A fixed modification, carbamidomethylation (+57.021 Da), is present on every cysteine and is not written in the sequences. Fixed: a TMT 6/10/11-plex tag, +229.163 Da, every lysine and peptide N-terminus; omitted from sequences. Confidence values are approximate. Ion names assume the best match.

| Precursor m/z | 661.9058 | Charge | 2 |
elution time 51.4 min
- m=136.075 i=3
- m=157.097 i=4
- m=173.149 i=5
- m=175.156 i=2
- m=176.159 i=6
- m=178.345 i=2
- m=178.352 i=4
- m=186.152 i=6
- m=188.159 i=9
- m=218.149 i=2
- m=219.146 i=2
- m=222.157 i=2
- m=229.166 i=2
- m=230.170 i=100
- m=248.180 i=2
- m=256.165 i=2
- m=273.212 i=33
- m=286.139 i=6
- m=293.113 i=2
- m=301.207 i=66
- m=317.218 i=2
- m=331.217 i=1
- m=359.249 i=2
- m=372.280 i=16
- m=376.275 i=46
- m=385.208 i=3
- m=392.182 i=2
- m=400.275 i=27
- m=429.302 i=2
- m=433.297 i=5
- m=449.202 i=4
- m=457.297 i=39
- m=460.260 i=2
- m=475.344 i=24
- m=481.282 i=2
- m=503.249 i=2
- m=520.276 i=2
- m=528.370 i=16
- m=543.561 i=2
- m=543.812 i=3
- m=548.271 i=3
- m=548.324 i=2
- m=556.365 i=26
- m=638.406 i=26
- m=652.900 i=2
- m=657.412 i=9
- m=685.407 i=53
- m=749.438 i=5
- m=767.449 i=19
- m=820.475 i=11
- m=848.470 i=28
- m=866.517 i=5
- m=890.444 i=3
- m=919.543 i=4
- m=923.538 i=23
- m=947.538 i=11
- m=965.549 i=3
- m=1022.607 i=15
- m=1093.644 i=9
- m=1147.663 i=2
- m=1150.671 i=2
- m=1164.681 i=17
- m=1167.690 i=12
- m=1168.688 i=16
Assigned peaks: 376.275 = y1 | 475.344 = y2 | 638.406 = y3 | 767.449 = y4 | 866.517 = y5 | 923.538 = y6 | 1022.607 = y7 | 301.207 = b1 | 400.275 = b2 | 457.297 = b3 | 556.365 = b4 | 685.407 = b5 | 848.470 = b6 | 947.538 = b7 | 359.249 = y1-NH3 | 749.438 = y4-H2O | 273.212 = a1 | 372.280 = a2 | 429.302 = a3 | 528.370 = a4 | 657.412 = a5 | 820.475 = a6 | 919.543 = a7 | 652.900 = p-H2O²⁺ | 157.097 = int(VG) | 256.165 = int(VGV) | 286.139 = int(GVE) | 293.113 = int(EY) | 385.208 = int(VGVE) | 392.182 = int(VEY) | 449.202 = int(GVEY) | 136.075 = imm Y | 230.170 = intact tag
Possible sequences:
1. AVGVEYVK (99%)
PTMs: only the fixed ones
Molecular formula: C56[13C]8H105N11[15N]2O16
Monoisotopic mass: 1321.8011 Da
Error: -3.1 ppm
Matched intensity: 82%
Bonds covered: 7 of 7
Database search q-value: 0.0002
Protein: Choline dehydrogenase, mitochondrial (CHDH, Q8NE62)
Protein positions: 272-279
Taxon: Homo sapiens

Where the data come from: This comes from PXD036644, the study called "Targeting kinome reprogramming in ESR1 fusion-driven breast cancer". The study's record names Homo sapiens and Mus musculus. Conditions of this sample: material: patient-derived xenograft tumor; clinical group: ER-positive breast cancer; fraction: 04. enzyme=trypsin. Instrument = LTQ Orbitrap; fragmentation = HCD.